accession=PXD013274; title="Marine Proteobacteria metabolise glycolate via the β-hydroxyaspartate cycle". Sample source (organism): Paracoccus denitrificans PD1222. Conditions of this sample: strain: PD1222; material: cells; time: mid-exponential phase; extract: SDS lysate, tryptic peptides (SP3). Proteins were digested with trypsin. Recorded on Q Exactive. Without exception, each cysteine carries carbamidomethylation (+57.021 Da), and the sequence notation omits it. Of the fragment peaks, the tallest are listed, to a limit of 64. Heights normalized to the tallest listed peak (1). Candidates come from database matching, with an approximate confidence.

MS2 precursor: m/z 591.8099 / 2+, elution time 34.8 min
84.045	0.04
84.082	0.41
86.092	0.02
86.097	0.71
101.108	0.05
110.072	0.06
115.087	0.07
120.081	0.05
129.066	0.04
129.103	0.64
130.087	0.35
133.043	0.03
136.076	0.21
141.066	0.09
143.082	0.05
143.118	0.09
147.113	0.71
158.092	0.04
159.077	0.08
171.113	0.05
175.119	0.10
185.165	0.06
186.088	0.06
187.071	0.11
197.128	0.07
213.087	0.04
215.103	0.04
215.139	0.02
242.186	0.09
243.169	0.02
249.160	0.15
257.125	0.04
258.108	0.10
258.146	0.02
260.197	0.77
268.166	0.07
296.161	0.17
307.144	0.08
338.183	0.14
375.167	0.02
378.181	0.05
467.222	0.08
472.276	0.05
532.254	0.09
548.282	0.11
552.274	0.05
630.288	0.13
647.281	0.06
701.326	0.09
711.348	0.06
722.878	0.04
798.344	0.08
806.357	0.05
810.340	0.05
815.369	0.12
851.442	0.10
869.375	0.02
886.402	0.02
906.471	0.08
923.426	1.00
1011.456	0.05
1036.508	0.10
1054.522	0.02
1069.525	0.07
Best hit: LYDRYPDLK (very high, 99%)
Modified residues: none
Formula: C55H83N13O16
Calculated monoisotopic mass: 1181.6081 Da
Error: -2.4 ppm
Bond coverage: 6 of 8
Protein's organism: Paracoccus denitrificans
Precursor neutral mass: 1181.605 Da
Residues the ladder does not order: D3-R4, P6-D7
Fragment ions: b7 923.426, y2 260.197, y1 147.113, imm(L/I) 86.097, y1-H2O 129.103, imm(K-NH3) 84.082, y1-NH3 130.087, imm(Y) 136.076, a2 249.160, b4 548.282, b8 1036.508, int. DRYP 532.254, y2-H2O 242.186, y7 906.471, y8 1069.525, b5 711.348, imm(K) 101.108, y4 472.276, int. PD 213.087, y2-NH3 243.169